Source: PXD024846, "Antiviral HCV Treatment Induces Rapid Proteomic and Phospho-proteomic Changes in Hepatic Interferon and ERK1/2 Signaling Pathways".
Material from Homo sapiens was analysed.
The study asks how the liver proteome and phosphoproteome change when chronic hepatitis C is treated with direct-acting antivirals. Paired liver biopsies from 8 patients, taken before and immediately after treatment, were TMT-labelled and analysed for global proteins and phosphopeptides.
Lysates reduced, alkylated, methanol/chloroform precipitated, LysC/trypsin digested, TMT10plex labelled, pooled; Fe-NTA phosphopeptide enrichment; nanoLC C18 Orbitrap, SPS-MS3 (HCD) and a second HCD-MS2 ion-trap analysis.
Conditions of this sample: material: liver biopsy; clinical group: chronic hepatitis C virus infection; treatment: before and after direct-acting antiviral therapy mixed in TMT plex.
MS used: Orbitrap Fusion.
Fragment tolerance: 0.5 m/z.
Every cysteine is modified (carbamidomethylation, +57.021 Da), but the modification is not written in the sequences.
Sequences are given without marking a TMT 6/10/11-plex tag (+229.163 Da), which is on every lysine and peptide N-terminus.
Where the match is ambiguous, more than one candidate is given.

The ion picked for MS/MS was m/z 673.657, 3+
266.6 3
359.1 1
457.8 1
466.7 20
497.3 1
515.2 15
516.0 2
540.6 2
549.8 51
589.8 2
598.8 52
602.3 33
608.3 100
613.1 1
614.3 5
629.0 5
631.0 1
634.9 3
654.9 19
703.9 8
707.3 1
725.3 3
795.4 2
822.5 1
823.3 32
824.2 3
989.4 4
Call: ESS[Phospho]PIPS[Phospho]PTSDRK [moderate, 80%]; alternatively ES[Phospho]SPIPS[Phospho]PTSDRK [very low, 15%]
Same sequence; the site is what is uncertain.
From protein: Spectrin beta chain, non-erythrocytic 1 (SPTBN1, Q01082) | Location: 2163-2175 | Organism: Homo sapiens
Peak identities for the leading candidate: y8²⁺ 598.8, y8-H3PO4²⁺ or y7²⁺ 549.8, b5 823.3, y6²⁺ 466.7, y10-H3PO4²⁺ 654.9, b3-H3PO4 515.2, y10²⁺ 703.9, b7-H3PO4 989.4, b5-H3PO4 725.3, b5+i 824.2, y2²⁺ 266.6, y8-H2O²⁺ 589.8, a5 795.4, b3-H3PO4+i 516.0, b6-H3PO4 822.5